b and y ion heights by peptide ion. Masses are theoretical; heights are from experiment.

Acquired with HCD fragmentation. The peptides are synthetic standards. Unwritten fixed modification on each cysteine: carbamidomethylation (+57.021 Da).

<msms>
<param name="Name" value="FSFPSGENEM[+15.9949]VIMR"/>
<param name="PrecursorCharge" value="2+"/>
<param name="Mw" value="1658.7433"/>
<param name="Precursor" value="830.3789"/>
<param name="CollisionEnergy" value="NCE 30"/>
<MZ>175.119 235.108 306.159 419.243 518.312 591.268 639.794 665.347 713.329 794.390 908.433 1037.475 1094.497 1181.529 1278.582</MZ>
<ab>6 7 7 7 3 1 100 5 34 3 9 3 15 19 40</ab>
<annotation>"y1+" "b2+" "y2+" "y3+" "y4+" "y10++" "y11++" "y5+" "y12++" "y6+" "y7+" "y8+" "y9+" "y10+" "y11+"</annotation>
</msms>

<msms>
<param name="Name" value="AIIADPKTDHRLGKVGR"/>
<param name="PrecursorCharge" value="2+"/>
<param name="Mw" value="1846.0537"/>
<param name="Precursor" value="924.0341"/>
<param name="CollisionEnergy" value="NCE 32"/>
<MZ>175.119 185.128 298.213 461.788 629.409 682.399 922.569 925.499</MZ>
<ab>3 3 2 14 2 100 18 14</ab>
<annotation>"y1+" "b2+" "b3+" "y8++" "y6+" "y12++" "y8+" "b9+"</annotation>
</msms>

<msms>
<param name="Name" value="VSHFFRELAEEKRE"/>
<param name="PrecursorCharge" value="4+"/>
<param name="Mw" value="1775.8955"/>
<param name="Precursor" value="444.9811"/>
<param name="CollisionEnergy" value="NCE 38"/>
<MZ>148.060 187.108 216.632 281.153 304.162 324.167 345.674 363.194 381.193 432.257 436.230 437.735 452.227 471.235 485.253 502.256 508.769 530.939 544.288 559.950 561.299 580.307 653.841 673.330 690.342 727.375 761.379 795.905 874.463 903.447 1003.505</MZ>
<ab>10 6 3 6 17 3 2 2 5 45 4 3 5 1 7 2 2 29 7 5 23 15 44 3 16 100 14 2 7 1 6</ab>
<annotation>"y1+" "b2+" "y3++" "y4++" "y2+" "b3+" "y5++" "b9+++" "y6++" "y3+" "y10+++" "y7++" "b7++" "b4+" "y11+++" "y8++" "b8++" "y12+++" "b9++" "y13+++" "y4+" "y9++" "y10++" "b11++" "y5+" "y11++" "y6+" "y12++" "y7+" "b7+" "y8+"</annotation>
</msms>

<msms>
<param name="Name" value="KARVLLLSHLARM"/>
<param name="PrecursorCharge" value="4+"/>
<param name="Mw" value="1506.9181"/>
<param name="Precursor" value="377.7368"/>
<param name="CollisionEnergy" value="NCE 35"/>
<MZ>150.058 200.139 245.644 284.700 306.159 314.173 340.222 356.240 357.689 377.197 397.784 414.231 436.936 441.300 460.615 470.773 490.281 527.315 568.393 627.340 681.477 714.372 794.561 827.456 881.593</MZ>
<ab>3 1 2 2 7 47 2 1 22 100 2 11 2 6 51 7 100 2 2 17 3 21 2 4 1</ab>
<annotation>"y1+" "b2+" "y4++" "b5++" "y2+" "y5++" "b9+++" "b3+" "y6++" "y3+" "b7++" "y7++" "y11+++" "b8++" "y12+++" "y8++" "y4+" "y9++" "b5+" "y5+" "b6+" "y6+" "b7+" "y7+" "b8+"</annotation>
</msms>

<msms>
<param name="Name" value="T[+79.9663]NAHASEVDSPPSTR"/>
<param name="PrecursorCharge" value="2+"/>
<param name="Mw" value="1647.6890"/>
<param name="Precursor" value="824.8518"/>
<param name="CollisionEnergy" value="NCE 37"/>
<MZ>175.119 276.167 363.199 460.251 557.304 641.805 644.336 677.323 759.363 858.432 987.474 1074.506 1145.543 1282.602 1353.639</MZ>
<ab>10 4 3 6 36 26 100 2 20 25 18 88 75 23 2</ab>
<annotation>"y1+" "y2+" "y3+" "y4+" "y5+" "y12++" "y6+" "y13++" "y7+" "y8+" "y9+" "y10+" "y11+" "y12+" "y13+"</annotation>
</msms>

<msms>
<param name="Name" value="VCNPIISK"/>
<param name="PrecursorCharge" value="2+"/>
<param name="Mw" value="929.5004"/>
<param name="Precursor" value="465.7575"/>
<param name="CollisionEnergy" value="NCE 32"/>
<MZ>147.113 234.145 260.106 279.186 347.229 374.149 416.223 460.313 471.202 557.366 584.286 671.409 831.439</MZ>
<ab>12 44 64 4 49 10 13 9 4 100 3 85 63</ab>
<annotation>"y1+" "y2+" "b2+" "y5++" "y3+" "b3+" "y7++" "y4+" "b4+" "y5+" "b5+" "y6+" "y7+"</annotation>
</msms>

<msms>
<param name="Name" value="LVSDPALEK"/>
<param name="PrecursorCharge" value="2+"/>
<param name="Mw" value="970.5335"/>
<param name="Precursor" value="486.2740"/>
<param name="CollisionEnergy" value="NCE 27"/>
<MZ>147.113 213.160 276.155 300.192 389.239 557.329 672.356 759.388 858.457</MZ>
<ab>4 25 3 1 2 42 4 100 13</ab>
<annotation>"y1+" "b2+" "y2+" "b3+" "y3+" "y5+" "y6+" "y7+" "y8+"</annotation>
</msms>

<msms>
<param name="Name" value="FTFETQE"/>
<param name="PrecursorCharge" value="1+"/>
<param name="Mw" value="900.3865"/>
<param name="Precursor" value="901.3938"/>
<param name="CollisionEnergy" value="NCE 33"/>
<MZ>249.123 276.119 377.167 396.192 525.234 626.282</MZ>
<ab>100 26 36 11 20 8</ab>
<annotation>"b2+" "y2+" "y3+" "b3+" "b4+" "b5+"</annotation>
</msms>

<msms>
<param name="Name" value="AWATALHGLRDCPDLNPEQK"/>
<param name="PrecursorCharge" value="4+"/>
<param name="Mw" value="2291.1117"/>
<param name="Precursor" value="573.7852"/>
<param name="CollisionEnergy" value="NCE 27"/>
<MZ>147.113 258.124 275.171 501.267 560.270 597.958 615.310 621.644 655.327 673.323 679.006 728.394 741.032 771.372 782.870 839.412 839.902 896.433 931.963 940.473 944.960 982.486</MZ>
<ab>2 17 3 6 3 3 2 4 15 14 100 2 10 10 3 2 14 4 3 1 1 1</ab>
<annotation>"y1+" "b2+" "y2+" "y4+" "y14+++" "b16+++" "y5+" "y16+++" "y17+++" "b18+++" "y18+++" "y6+" "y19+++" "y13++" "b14++" "b15++" "y14++" "b16++" "y16++" "y8+" "b17++" "y17++"</annotation>
</msms>

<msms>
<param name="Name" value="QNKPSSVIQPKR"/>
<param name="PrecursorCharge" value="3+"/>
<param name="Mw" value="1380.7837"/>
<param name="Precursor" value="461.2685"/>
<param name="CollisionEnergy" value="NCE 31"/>
<MZ>175.119 200.637 243.109 303.214 321.208 321.664 370.742 371.198 400.267 414.259 457.775 468.257 506.301 528.325 555.289 570.348 641.409 642.321 740.478 741.389 827.510 854.473 914.542 1011.595</MZ>
<ab>18 13 3 3 9 1 2 8 100 4 5 1 37 54 1 12 43 2 5 8 8 3 8 6</ab>
<annotation>"y1+" "y3++" "b2+" "y2+" "y5++" "b6++" "y6++" "b7++" "y3+" "y7++" "y8++" "b4+" "y9++" "y4+" "b5+" "y10++" "y5+" "b6+" "y6+" "b7+" "y7+" "b8+" "y8+" "y9+"</annotation>
</msms>